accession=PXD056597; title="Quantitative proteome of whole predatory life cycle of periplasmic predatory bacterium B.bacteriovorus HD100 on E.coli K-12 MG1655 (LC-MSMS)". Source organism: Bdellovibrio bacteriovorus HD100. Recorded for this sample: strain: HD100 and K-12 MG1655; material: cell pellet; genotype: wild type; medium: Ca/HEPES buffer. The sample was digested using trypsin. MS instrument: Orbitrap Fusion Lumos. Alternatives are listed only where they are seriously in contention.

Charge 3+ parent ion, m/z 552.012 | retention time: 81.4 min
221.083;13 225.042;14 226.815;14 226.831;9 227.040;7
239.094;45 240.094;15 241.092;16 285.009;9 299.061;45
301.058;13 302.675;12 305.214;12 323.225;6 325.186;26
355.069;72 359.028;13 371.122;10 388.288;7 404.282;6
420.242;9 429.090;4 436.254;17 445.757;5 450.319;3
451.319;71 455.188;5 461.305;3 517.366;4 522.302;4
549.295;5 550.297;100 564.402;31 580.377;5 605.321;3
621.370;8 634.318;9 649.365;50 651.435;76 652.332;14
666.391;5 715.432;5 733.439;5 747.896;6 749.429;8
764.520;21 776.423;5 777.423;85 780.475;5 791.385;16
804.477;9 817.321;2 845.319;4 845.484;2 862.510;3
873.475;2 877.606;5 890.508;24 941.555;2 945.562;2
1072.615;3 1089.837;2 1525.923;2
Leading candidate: [TMTpro]-MNVQLISLK[TMTpro], probability 0.99
Modifications: a TMTpro tag on the N-terminus and a TMTpro tag on K9
Intensity explained: 51%
Backbone bonds with an ion: 8 of 8
Taxon: Bdellovibrio bacteriovorus
Observed mass: 1653.014 Da
What each peak is:
550.297	b2+
777.423	b4+
651.435	y3+
451.319	y1+
649.365	b3+
564.402	y2+
890.508	b5+
764.520	y4+
436.254	b1+
305.214	cleaved tag
749.429	a4+
621.370	a3+
877.606	y5+
522.302	a2+
1072.615	b7-H2O+
862.510	a5+
873.475	b5-NH3+